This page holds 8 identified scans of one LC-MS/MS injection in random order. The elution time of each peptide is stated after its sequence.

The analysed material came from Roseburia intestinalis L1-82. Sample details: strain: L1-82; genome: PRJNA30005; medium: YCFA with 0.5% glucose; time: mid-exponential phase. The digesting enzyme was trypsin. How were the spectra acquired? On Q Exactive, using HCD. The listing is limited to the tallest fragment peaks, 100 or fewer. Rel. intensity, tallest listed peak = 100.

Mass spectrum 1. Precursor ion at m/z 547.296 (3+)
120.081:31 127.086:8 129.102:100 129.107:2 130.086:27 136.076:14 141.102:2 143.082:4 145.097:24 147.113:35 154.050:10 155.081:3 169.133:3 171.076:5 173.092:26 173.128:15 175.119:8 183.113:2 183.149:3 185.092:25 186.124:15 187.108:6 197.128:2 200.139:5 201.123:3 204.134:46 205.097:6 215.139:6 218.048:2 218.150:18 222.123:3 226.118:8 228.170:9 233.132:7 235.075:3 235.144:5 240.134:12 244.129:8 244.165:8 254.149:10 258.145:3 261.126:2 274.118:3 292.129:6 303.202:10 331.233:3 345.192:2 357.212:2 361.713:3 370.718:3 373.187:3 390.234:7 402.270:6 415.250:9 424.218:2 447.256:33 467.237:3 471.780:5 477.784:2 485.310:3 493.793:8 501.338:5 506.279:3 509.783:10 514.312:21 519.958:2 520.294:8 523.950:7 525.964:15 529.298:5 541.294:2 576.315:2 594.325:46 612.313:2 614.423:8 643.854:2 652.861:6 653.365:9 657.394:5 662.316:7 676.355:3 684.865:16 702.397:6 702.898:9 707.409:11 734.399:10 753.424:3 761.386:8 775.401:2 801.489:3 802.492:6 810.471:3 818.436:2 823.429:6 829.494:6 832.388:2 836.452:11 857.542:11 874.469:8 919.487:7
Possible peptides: {"ATVKEKM[+15.9949]ELFGSVGK": "near certain"}
Ion assignments:
mz,ion
147.113,y1
204.134,y2
303.202,y3
390.234,y4
447.256,y5
594.325,y6
707.409,y7
836.452,y8
684.865,y12++
734.399,y13++
173.092,b2
529.298,b5
657.394,b6
467.237,b8++
129.102,y1-H2O
130.086,y1-NH3
186.124,y2-H2O
187.108,y2-NH3
576.315,y6-H2O
818.436,y8-H2O
919.487,y9-CH4SO
652.861,y12-CH4SO++
676.355,y12-NH3++
702.397,y13-CH4SO++
155.081,b2-H2O
254.149,b3-H2O
145.097,a2
244.165,a3
525.964,p-CH4SO+++
541.294,p-H2O+++
173.128,TV-CO internal
183.113,TV-H2O internal
201.123,TV internal
205.097,FG internal
226.118,GSV-H2O internal
228.170,VK internal
240.134,KE-H2O internal
244.129,GSV internal
258.145,KE internal
274.118,FGS-H2O internal
292.129,FGS internal
357.212,VKE internal
485.310,VKEK internal
120.081,imm(F)
653.365,y12-CH4SO++ isotope
702.898,y13-CH4SO++ isotope
Elution time: 16.0 minutes

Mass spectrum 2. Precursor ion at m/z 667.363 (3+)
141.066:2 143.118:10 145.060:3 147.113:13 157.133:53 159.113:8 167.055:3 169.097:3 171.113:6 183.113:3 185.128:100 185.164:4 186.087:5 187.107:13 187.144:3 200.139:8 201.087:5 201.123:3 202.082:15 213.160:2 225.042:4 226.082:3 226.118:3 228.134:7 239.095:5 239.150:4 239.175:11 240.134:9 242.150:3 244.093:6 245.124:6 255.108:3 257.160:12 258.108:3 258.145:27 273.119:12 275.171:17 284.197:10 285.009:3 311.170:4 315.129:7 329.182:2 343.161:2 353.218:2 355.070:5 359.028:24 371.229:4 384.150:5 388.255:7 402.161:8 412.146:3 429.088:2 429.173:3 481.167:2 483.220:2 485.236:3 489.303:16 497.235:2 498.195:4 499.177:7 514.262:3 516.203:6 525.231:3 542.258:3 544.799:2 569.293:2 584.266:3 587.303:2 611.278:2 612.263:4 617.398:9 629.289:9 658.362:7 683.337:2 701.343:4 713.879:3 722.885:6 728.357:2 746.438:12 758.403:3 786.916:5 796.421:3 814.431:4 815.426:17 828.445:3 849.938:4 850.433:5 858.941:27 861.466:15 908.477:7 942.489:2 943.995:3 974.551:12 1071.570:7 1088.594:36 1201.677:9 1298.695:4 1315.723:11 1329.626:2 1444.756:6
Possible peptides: {"LAVSGGAENINLDEKTIQK": "near certain"}
Ion assignments:
mz,ion
147.113,y1
275.171,y2
388.255,y3
489.303,y4
617.398,y5
746.438,y6
861.466,y7
974.551,y8
1088.594,y9
544.799,y9++
1201.677,y10
1315.723,y11
658.362,y11++
1444.756,y12
722.885,y12++
758.403,y13++
786.916,y14++
815.426,y15++
858.941,y16++
908.477,y17++
943.995,y18++
185.128,b2
284.197,b3
371.229,b4
257.160,y2-H2O
258.145,y2-NH3
1071.570,y9-NH3
1298.695,y11-NH3
713.879,y12-H2O++
849.938,y16-H2O++
850.433,y16-NH3++
353.218,b4-H2O
157.133,a2
143.118,AV-CO internal
145.060,SG internal
159.113,VS-CO internal
169.097,VS-H2O internal
171.113,AV internal
186.087,GGA internal
187.107,VS internal
200.139,NI-CO internal
201.087,AE internal
202.082,SGG internal
226.082,EN-H2O internal
228.134,NI internal
242.150,IQ internal
244.093,EN internal
258.108,GAE internal
273.119,SGGA internal
315.129,AEN internal
343.161,NLD internal
Elution time: 24.6 minutes

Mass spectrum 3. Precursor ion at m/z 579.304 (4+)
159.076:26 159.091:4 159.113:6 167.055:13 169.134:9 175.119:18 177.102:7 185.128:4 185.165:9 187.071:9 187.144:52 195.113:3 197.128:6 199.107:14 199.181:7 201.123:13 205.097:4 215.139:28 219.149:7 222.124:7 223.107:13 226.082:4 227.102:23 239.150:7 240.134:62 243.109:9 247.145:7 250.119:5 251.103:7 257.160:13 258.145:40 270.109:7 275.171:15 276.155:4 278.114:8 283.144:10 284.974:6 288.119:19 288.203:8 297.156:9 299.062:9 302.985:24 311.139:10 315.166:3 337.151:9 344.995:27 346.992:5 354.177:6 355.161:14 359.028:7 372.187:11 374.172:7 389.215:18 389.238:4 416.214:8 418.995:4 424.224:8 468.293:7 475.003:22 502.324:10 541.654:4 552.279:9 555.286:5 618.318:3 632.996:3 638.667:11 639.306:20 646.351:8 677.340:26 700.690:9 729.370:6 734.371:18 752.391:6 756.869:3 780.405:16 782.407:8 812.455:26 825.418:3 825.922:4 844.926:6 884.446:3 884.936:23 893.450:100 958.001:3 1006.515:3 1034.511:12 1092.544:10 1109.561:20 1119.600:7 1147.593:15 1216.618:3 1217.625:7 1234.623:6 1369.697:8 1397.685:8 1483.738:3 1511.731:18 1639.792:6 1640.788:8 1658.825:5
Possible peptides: {"ITGEKPEFFRPPYISYNQK": "near certain"}
Ion assignments:
mz,ion
275.171,y2
389.215,y3
195.113,y3++
552.279,y4
639.306,y5
752.391,y6
1109.561,y9
555.286,y9++
780.405,y12++
844.926,y13++
893.450,y14++
638.667,y15+++
700.690,y17+++
734.371,y18+++
215.139,b2
257.160,y2-H2O
258.145,y2-NH3
372.187,y3-NH3
1092.544,y9-NH3
884.936,y14-NH3++
197.128,b2-H2O
884.446,b8-H2O
187.144,a2
270.109,TGE-H2O internal
288.119,TGE internal
297.156,GEK-H2O internal
315.166,GEK internal
374.172,PEF internal
416.214,TGEK internal
677.340,PEFFR internal
Elution time: 29.1 minutes

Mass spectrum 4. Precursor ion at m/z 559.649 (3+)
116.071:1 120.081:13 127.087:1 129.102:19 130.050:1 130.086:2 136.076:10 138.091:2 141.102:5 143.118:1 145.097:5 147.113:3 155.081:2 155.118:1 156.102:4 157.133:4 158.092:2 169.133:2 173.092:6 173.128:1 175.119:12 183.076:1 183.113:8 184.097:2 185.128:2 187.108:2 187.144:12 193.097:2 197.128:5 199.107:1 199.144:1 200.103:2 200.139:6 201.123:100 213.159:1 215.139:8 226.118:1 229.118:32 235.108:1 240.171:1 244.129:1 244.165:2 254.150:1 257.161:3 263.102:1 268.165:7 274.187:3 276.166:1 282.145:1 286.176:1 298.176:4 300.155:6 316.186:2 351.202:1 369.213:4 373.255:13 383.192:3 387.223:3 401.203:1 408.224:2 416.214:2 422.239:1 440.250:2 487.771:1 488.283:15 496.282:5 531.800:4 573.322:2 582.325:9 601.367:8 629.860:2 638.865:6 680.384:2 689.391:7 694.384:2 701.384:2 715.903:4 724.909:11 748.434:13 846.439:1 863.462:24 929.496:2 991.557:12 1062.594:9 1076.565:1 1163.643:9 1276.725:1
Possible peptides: {"DLATLTAKDFIDVVR": "near certain"}
Ion assignments:
mz,ion
175.119,y1
274.187,y2
373.255,y3
488.283,y4
601.367,y5
748.434,y6
863.462,y7
991.557,y8
496.282,y8++
1062.594,y9
531.800,y9++
1163.643,y10
582.325,y10++
1276.725,y11
638.865,y11++
689.391,y12++
724.909,y13++
229.118,b2
300.155,b3
401.203,b4
929.496,b9
1076.565,b10
158.092,y1-NH3
257.161,y2-NH3
846.439,y7-NH3
487.771,y8-NH3++
573.322,y10-H2O++
629.860,y11-H2O++
680.384,y12-H2O++
715.903,y13-H2O++
282.145,b3-H2O
383.192,b4-H2O
201.123,a2
145.097,AT-CO internal
155.081,AT-H2O internal
157.133,LA-CO internal
173.092,AT internal
185.128,LA internal
187.144,TL-CO internal
197.128,TL-H2O internal
199.144,VV internal
200.139,AK internal
215.139,TL internal
235.108,DF-CO internal
244.129,KD internal
263.102,DF internal
268.165,LAT-H2O internal
286.176,LAT internal
298.176,TLT-H2O internal
316.186,TLT internal
387.223,ATLT internal
416.214,TAKD internal
120.081,imm(F)
Elution time: 51.0 minutes

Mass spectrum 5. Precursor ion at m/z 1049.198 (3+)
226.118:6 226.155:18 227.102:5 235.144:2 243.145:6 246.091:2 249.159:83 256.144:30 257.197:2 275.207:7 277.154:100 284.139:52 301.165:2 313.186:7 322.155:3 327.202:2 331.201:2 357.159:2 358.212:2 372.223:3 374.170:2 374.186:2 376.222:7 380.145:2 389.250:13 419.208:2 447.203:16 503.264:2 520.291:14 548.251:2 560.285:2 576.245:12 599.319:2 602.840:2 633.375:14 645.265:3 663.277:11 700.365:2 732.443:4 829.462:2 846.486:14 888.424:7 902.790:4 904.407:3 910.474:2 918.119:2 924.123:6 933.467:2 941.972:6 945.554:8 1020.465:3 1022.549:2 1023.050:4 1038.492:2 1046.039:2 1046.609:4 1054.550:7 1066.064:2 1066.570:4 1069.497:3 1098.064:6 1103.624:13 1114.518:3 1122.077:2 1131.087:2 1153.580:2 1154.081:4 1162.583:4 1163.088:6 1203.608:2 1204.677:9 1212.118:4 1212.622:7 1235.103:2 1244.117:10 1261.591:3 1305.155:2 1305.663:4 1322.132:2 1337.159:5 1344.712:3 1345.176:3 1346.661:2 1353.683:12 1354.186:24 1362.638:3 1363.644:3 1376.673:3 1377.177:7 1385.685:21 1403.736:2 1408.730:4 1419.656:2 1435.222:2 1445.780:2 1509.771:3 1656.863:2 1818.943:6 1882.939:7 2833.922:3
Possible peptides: {"LYVPWYESPKPEFTGM[+15.9949]TGTVNVLMNKK": "near certain"}
Ion assignments:
mz,ion
275.207,y2
389.250,y3
520.291,y4
633.375,y5
732.443,y6
846.486,y7
945.554,y8
1046.609,y9
1103.624,y10
1204.677,y11
602.840,y11++
1408.730,y13
1509.771,y14
1882.939,y17
941.972,y17++
1054.550,y19++
1098.064,y20++
1162.583,y21++
1244.117,y22++
1337.159,y23++
1385.685,y24++
924.123,y24+++
1435.222,y25++
277.154,b2
376.222,b3
1038.492,b8
257.197,y2-H2O
372.223,y3-NH3
503.264,y4-NH3
829.462,y7-NH3
1445.780,y14-CH4SO
1818.943,y17-CH4SO
1022.549,y19-CH4SO++
1046.039,y19-NH3++
1066.064,y20-CH4SO++
1153.580,y21-H2O++
1154.081,y21-NH3++
1212.118,y22-CH4SO++
1235.103,y22-H2O++
1305.155,y23-CH4SO++
1353.683,y24-CH4SO++
1376.673,y24-H2O++
1377.177,y24-NH3++
358.212,b3-H2O
249.159,a2
226.155,PK internal
227.102,PE internal
243.145,NK internal
246.091,MN internal
256.144,PW-CO internal
284.139,PW internal
313.186,SPK internal
327.202,NVL internal
374.170,PEF internal
374.186,MNK internal
380.145,YES internal
447.203,PWY internal
576.245,PWYE internal
599.319,PKPEF internal
663.277,PWYES internal
700.365,PKPEFT internal
1023.050,y19-CH4SO++ isotope
1066.570,y20-CH4SO++ isotope
1163.088,y21++ isotope
1212.622,y22-CH4SO++ isotope
1305.663,y23-CH4SO++ isotope
1354.186,y24-CH4SO++ isotope
Elution time: 41.2 minutes

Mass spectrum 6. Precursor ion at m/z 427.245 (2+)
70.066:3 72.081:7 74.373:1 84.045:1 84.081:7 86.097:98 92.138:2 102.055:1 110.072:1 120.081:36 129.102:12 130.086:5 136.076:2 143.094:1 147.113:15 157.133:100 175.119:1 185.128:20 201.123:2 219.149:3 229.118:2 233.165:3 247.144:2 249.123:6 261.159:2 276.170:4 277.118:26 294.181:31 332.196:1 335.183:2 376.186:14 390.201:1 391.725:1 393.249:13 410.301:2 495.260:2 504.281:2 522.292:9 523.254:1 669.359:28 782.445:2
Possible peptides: {"ALFEVFK": "near certain"}
Ion assignments:
mz,ion
147.113,y1
294.181,y2
393.249,y3
522.292,y4
669.359,y5
335.183,y5++
782.445,y6
391.725,y6++
185.128,b2
332.196,b3
129.102,y1-H2O
130.086,y1-NH3
276.170,y2-H2O
504.281,y4-H2O
157.133,a2
201.123,EV-CO internal
219.149,VF-CO internal
229.118,EV internal
233.165,LF-CO internal
247.144,VF internal
249.123,FE-CO internal
261.159,LF internal
277.118,FE internal
376.186,FEV internal
390.201,LFE internal
523.254,FEVF internal
72.081,imm(V)
84.045,imm(E-H2O)
84.081,imm(K-NH3)
86.097,imm(L/I)
102.055,imm(E)
120.081,imm(F)
Elution time: 37.8 minutes

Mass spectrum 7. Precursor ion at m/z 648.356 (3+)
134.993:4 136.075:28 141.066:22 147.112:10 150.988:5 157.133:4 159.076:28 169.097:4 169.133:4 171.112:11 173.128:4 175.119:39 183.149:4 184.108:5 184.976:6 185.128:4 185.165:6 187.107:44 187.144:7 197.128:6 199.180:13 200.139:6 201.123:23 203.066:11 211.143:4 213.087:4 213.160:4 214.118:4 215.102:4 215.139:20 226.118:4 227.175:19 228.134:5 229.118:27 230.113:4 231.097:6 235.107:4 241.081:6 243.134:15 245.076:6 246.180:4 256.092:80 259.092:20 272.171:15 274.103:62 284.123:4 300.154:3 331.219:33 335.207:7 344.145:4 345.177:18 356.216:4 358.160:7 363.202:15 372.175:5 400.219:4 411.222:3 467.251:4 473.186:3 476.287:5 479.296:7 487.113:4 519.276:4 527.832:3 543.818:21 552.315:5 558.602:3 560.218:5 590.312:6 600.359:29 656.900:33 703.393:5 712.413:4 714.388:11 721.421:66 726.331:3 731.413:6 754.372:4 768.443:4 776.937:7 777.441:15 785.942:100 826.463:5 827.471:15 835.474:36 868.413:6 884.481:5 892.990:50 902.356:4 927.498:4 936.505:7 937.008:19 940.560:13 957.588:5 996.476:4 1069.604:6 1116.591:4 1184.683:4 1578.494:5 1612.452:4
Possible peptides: {"ASDVEEILELLGLTERR": "near certain"}
Ion assignments:
mz,ion
175.119,y1
331.219,y2
731.413,y6
957.588,y8
479.296,y8++
543.818,y9++
600.359,y10++
656.900,y11++
721.421,y12++
785.942,y13++
835.474,y14++
892.990,y15++
936.505,y16++
159.076,b2
274.103,b3
714.388,y6-NH3
827.471,y7-NH3
940.560,y8-NH3
1069.604,y9-NH3
712.413,y12-H2O++
776.937,y13-H2O++
884.481,y15-NH3++
927.498,y16-H2O++
141.066,b2-H2O
256.092,b3-H2O
726.331,b7-H2O
171.112,LG internal
187.107,DV-CO internal
187.144,LT-CO internal
197.128,LT-H2O internal
199.180,IL-CO internal
201.123,VE-CO internal
203.066,SD internal
213.087,TE-H2O internal
215.102,DV internal
215.139,LT internal
227.175,IL internal
229.118,VE internal
231.097,TE internal
241.081,EE-H2O internal
243.134,EI internal
259.092,EE internal
344.145,DVE internal
356.216,EIL internal
358.160,VEE internal
372.175,EEI internal
473.186,DVEE internal
Elution time: 65.8 minutes

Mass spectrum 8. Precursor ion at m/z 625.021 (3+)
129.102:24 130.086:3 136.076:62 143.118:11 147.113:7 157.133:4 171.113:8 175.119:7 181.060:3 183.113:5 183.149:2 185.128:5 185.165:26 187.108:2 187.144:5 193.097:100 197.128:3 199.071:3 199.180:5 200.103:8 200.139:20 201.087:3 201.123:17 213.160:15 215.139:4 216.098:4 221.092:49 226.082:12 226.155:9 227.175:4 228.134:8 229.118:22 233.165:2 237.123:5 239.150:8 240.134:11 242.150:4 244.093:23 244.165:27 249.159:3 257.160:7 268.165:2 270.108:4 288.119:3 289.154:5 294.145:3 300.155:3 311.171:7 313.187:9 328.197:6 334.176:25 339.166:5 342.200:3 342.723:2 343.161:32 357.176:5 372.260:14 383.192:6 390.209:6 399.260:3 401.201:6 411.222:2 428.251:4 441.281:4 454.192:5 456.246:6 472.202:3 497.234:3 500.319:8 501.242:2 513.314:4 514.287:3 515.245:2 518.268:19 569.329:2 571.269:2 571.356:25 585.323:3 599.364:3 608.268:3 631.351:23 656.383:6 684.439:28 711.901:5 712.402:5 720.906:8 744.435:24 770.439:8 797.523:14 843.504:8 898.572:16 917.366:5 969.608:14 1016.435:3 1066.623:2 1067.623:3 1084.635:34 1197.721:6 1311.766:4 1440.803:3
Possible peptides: {"GYIVENIDATIIAQKPK": "near certain"}
Ion assignments:
mz,ion
147.113,y1
244.165,y2
372.260,y3
500.319,y4
571.356,y5
684.439,y6
342.723,y6++
797.523,y7
898.572,y8
969.608,y9
1084.635,y10
1197.721,y11
599.364,y11++
1311.766,y12
656.383,y12++
1440.803,y13
720.906,y13++
770.439,y14++
221.092,b2
334.176,b3
129.102,y1-H2O
130.086,y1-NH3
226.155,y2-H2O
242.150,y4-NH3++
1066.623,y10-H2O
711.901,y13-H2O++
193.097,a2
157.133,IA-CO internal
185.128,IA internal
185.165,IV-CO internal
187.144,TI-CO internal
197.128,TI-H2O internal
199.180,II-CO internal
200.103,AQ internal
200.139,NI-CO internal
201.123,VE-CO internal
213.160,IV internal
215.139,TI internal
216.098,EN-CO internal
226.082,EN-H2O internal
227.175,II internal
228.134,NI internal
229.118,VE internal
244.093,EN internal
257.160,QK internal
270.108,DAT-H2O internal
288.119,DAT internal
300.155,IDA internal
313.187,IAQ internal
328.197,AQK internal
339.166,ENI-H2O internal
342.200,IVE internal
343.161,VEN internal
357.176,ENI internal
399.260,ATII internal
401.201,IDAT internal
441.281,IAQK internal
456.246,IVEN internal
472.202,ENID internal
136.076,imm(Y)
712.402,y13-H2O++ isotope
Elution time: 35.5 minutes